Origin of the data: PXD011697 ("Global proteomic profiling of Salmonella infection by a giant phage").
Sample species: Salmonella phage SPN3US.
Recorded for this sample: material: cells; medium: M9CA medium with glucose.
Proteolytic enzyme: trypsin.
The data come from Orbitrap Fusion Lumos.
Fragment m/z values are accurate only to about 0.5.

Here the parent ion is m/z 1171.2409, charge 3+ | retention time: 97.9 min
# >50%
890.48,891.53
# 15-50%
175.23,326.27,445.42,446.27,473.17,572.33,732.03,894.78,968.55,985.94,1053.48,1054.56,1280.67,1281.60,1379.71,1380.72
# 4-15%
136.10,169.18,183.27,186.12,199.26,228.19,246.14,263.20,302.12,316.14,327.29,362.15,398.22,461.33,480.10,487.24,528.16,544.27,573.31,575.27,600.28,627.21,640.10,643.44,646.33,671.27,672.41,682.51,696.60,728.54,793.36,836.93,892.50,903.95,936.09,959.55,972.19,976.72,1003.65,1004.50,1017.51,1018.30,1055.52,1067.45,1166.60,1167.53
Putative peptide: GQDDAIM(+15.99)EQHHIAPIDM(+15.99)VVVNLYPFAETVAR, very strong, 99%
Molecular formula: C154H239N41O49S2; Monoisotopic mass: 3510.6912 Da; Share of listed intensity explained: 58%; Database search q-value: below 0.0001
Ion assignments:
imm Y	136.10
y1	175.23
b2	186.12
y2-18	228.19
y2	246.14
b4-18	398.22
y4	446.27
b5	487.24
y5	575.27
b6	600.28
y6	646.33
b12^2	696.60
b13^2	732.03
y7	793.36
y8	890.48
y8 isotope	891.53
b16^2	894.78
b18^2	1017.51
y9	1053.48
y9 isotope	1054.56
b19^2	1067.45
y10	1166.60
y10 isotope	1167.53
y11	1280.67
y11 isotope	1281.60
y12	1379.71
y12 isotope	1380.72